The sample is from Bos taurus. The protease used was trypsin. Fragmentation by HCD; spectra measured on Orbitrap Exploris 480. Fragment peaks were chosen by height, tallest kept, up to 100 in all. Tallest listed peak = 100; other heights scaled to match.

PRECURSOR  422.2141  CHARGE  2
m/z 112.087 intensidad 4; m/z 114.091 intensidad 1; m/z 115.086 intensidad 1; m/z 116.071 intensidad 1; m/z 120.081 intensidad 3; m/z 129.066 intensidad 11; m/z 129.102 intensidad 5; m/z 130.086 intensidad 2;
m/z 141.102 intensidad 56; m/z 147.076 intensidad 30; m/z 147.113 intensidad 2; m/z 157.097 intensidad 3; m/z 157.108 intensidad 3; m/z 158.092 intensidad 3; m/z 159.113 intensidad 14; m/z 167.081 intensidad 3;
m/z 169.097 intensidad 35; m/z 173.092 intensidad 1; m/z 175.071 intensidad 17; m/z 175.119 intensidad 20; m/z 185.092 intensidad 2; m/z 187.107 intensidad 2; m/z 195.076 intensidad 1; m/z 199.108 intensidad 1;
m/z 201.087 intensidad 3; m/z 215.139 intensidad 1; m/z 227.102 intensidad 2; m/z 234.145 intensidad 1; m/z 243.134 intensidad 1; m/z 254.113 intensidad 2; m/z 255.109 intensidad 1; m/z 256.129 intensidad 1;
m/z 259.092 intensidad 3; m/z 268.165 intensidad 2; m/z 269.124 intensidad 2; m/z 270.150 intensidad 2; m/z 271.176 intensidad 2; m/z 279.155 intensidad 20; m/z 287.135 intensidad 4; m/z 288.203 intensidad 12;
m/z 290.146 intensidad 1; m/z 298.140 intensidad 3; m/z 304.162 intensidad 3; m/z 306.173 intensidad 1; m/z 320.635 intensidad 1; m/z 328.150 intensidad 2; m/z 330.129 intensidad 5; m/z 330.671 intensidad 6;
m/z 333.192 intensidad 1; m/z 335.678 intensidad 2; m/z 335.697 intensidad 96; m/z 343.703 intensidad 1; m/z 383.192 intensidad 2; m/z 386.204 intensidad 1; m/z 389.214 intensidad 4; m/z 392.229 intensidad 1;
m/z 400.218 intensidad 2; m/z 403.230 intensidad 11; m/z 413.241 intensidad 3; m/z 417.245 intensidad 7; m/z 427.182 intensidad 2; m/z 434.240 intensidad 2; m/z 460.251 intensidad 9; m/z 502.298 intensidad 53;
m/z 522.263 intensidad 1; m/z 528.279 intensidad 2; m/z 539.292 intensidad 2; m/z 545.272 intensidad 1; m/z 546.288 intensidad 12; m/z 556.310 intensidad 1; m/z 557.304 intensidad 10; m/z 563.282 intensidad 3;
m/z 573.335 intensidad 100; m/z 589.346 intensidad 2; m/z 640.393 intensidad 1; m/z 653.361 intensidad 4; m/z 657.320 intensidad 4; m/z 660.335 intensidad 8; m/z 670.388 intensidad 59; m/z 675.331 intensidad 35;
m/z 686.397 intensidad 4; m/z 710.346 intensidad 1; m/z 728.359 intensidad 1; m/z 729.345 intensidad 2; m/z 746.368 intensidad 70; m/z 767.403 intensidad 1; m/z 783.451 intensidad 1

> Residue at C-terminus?
Arginine (R).

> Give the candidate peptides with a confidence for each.
- PAEEIER (99%)

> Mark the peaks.
Imm-R-NH3 = 112.087; a2 = 141.102; y1-H2O = 157.108; y1-NH3 = 158.092; b2 = 169.097; y1 = 175.119; y2-NH3 = 287.135; b3 = 298.140; y2 = 304.162; int. AEE = 330.129; y3-NH3 = 400.218; y3 = 417.245; b4 = 427.182; y4-H2O = 528.279; y4 = 546.288; y5-H2O = 657.320; y5 = 675.331; y6-H2O = 728.359; y6-NH3 = 729.345; y6 = 746.368

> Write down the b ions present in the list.
b2, b3 and b4.

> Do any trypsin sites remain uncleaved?
None were missed.

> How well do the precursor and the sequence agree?
The theoretical m/z is 422.2140, which gives an error of +0.3 ppm.

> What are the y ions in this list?
y1, y2, y3, y4, y5 and y6.